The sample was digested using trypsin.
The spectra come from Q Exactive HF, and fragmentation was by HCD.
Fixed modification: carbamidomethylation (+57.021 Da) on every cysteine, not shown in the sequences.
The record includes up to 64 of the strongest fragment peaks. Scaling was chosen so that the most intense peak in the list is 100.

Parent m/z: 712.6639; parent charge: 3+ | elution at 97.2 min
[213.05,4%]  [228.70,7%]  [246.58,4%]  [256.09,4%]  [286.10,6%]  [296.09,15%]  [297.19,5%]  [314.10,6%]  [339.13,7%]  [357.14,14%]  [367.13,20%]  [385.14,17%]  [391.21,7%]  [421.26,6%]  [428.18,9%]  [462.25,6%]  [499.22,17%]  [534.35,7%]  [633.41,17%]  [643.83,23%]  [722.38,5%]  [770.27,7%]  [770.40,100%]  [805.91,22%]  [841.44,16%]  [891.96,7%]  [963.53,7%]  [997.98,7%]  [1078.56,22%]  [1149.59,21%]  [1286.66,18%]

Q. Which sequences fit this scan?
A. AS(+79.97)DTAAPGVHADQSDVIVFR
Estimated confidence: fairly confident
Also possible: ASDT(+79.97)AAPGVHADQSDVIVFR, doubtful
The fragments leave the site open.

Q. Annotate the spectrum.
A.
y3 421.26
y4 534.35
y5 633.41
y8 963.53
y9 1078.56
y10 1149.59
y11 1286.66
y11++ 643.83
y14++ 770.40
y15++ 805.91
y16++ 841.44
y17++ 891.96
b3-H3PO4 256.09
b4-H3PO4 357.14
b5-H3PO4 428.18
b6-H3PO4 499.22
int PGVH 391.21
int PGVHA 462.25

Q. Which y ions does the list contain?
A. y3, y4, y5, y8, y9, y10, y11, y14, y15, y16 and y17.